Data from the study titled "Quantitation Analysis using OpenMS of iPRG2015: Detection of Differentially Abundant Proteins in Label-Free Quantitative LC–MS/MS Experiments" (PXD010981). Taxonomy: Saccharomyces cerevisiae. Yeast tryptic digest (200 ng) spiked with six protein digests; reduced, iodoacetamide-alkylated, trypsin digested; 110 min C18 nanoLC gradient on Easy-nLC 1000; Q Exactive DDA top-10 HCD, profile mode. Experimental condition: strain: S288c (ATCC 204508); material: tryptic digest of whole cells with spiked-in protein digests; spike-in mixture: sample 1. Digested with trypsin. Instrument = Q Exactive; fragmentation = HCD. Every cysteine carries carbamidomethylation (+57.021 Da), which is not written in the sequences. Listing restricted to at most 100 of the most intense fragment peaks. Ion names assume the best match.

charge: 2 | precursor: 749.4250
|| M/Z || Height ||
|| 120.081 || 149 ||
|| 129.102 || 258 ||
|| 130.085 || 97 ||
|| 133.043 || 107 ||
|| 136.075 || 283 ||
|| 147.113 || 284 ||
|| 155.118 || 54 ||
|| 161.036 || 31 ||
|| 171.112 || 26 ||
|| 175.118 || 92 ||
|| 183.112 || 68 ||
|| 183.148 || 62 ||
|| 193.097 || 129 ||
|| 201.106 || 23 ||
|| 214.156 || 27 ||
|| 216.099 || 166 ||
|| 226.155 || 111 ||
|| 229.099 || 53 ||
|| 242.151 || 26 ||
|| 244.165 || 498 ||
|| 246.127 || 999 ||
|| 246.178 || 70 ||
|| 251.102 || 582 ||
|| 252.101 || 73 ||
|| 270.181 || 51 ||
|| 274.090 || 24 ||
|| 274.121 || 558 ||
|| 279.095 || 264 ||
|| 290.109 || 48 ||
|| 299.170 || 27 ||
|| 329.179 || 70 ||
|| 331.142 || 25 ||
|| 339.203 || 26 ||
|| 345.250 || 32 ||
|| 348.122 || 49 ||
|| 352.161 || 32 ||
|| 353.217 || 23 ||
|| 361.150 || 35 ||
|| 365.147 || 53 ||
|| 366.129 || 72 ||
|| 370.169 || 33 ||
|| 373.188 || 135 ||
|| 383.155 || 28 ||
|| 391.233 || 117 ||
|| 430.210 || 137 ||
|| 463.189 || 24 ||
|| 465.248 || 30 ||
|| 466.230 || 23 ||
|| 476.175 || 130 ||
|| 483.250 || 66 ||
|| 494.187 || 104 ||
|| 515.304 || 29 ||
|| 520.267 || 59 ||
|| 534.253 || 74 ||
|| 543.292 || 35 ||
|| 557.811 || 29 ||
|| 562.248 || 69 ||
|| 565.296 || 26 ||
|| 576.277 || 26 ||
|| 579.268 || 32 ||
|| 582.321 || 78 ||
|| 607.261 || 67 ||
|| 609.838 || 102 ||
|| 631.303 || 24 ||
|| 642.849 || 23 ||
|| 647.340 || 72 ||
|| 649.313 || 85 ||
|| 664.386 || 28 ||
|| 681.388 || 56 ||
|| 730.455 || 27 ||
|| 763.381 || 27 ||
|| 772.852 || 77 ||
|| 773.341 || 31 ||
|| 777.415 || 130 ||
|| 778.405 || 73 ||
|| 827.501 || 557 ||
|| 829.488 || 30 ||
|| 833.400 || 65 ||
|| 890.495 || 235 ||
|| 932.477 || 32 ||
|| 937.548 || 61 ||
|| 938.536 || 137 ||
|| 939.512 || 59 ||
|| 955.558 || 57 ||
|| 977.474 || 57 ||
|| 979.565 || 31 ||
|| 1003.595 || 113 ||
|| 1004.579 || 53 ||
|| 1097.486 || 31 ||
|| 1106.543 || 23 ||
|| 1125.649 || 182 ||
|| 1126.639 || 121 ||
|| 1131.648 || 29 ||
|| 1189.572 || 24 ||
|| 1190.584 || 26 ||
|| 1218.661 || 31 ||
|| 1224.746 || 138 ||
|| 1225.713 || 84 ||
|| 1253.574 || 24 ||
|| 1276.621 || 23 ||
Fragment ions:
y1 +K	147.113
y2 +V	246.178
y3 +V	345.250
y7	730.455
y8 +P	827.501
y9 +Q	955.558
y11 +GL	1125.649
y12 +V	1224.746
b2 +CI	274.121
b3 +V	373.188
b4 +G	430.210
b5 +L	543.292
y1-H2O	129.102
y1-NH3	130.085
y9-H2O	937.548
y9-NH3	938.536
a1	133.043
a2	246.127
int. IVG	270.181
int. GLQ	299.170
int. LQP	339.203
int. PNGT	370.169
int. PNGTIV	582.321
Peptide call: CIVGLQPNGTIVVK (confidence 99%)
Elemental formula: C66H116N18O19S
Share of listed intensity explained: 41%
Bonds covered: 9 of 13
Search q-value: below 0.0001
Neutral mass: 1496.835 Da
Stretches of unproven order: C1-I2, N8-I11
Probably co-isolated: DYSQILKEEFPK (2+, m/z 748.88): y2 244.165, b2 279.095, b3 366.129, y3 391.233, b4 494.187, y5 649.313, y6 777.415, y7 890.495